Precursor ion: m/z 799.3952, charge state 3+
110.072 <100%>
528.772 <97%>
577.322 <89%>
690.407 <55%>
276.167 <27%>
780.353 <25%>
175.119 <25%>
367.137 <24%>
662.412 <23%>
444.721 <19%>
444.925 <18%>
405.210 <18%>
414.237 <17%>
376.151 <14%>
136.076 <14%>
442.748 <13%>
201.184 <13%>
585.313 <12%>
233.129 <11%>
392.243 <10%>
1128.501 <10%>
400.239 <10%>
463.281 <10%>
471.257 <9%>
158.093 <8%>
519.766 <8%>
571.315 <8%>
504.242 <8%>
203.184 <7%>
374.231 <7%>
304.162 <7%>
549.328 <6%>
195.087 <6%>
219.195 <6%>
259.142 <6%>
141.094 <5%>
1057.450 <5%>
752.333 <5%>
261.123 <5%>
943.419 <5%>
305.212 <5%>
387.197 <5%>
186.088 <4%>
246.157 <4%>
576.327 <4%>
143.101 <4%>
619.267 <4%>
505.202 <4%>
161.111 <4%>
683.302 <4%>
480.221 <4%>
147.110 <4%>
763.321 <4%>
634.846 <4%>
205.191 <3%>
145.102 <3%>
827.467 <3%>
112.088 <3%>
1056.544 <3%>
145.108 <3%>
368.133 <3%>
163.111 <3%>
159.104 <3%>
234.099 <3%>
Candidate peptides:
* [+304.2054]-SANLHGGDLVANYPYDETR: confident
Mods: an iTRAQ 8-plex tag on the N-terminus
Calculated mass: 2395.1711 Da
Share of listed intensity explained: 81%
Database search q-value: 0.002
Termini: one end was not made by the enzyme
Residues the ladder does not order: Y15-D16
Fragment assignments: 175.119 is y1+, 276.167 is y2+, 405.210 is y3+, 683.302 is y5+, 780.353 is y6+, 943.419 is y7+, 1057.450 is y8+, 1128.501 is y9+, 392.243 is b1+, 463.281 is b2+, 577.322 is b3+, 690.407 is b4+, 827.467 is b5+, 414.237 is b5++, 442.748 is b6++, 471.257 is b7++, 1056.544 is b8+, 528.772 is b8++, 585.313 is b9++, 634.846 is b10++, 158.093 is y1-NH3+, 259.142 is y2-NH3+, 387.197 is y3-H2O+, 763.321 is y6-NH3+, 519.766 is b8-H2O++, 549.328 is a3+, 662.412 is a4+, 186.088 is internal AN, 195.087 is internal HG, 233.129 is internal YP-CO, 261.123 is internal YP, 367.137 is internal HGGD, 376.151 is internal PYD, 110.072 is Imm-H, 112.088 is Imm-R-NH3, 136.076 is Imm-Y, 305.212 is intact tag

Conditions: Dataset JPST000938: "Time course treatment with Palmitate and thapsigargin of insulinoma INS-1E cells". This one is from Rattus rattus. Digestion: trypsin. Instrument: LTQ Orbitrap Velos, HCD.